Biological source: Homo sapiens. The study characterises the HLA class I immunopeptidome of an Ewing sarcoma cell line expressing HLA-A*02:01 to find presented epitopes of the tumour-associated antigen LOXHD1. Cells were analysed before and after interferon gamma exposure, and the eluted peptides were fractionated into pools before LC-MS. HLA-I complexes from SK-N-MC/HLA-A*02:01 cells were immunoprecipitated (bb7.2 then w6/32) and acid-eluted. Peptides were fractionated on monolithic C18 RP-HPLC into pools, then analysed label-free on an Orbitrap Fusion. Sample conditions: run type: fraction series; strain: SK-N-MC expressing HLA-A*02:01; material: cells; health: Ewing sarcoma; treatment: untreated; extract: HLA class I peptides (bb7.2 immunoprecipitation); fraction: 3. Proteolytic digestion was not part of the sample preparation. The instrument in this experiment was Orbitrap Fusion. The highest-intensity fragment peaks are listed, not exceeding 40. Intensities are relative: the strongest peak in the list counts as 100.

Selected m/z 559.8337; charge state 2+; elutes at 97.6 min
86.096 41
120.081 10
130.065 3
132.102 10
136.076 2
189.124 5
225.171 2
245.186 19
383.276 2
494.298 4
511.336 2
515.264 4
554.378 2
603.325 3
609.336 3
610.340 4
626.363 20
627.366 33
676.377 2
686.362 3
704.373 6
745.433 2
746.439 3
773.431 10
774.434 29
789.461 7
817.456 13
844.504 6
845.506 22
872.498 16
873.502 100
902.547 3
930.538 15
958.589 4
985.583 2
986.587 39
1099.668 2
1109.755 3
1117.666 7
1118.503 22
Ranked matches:
#1 RLFGETILGL (confidence 99%)
Precursor mass error: +2.9 ppm
Intensity explained: 31%
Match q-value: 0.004
Protein: Homeobox protein cut-like 1 (CUX1, P39880)
Residues: 1147-1156
Protein's organism: Homo sapiens
Precursor neutral mass: 1117.653 Da
Order taken from the database: R1-E5
Peak identities:
- immonium L/I, 86.096
- immonium F, 120.081
- y_1, 132.102
- y_2, 189.124
- b_5, 603.325
- y_6-H2O, 627.366
- a_6, 676.377
- b_6-H2O, 686.362
- b_6, 704.373
- a_7, 789.461
- b_7, 817.456
- a_8, 902.547
- b_8, 930.538
Further peaks fit a co-eluting peptide: RLIQDFVLL (2+, m/z 558.84): y_2 245.186, b_3 383.276, b_4 511.336, b_5 626.363, b_6 773.431, b_7 872.498, b_8 985.583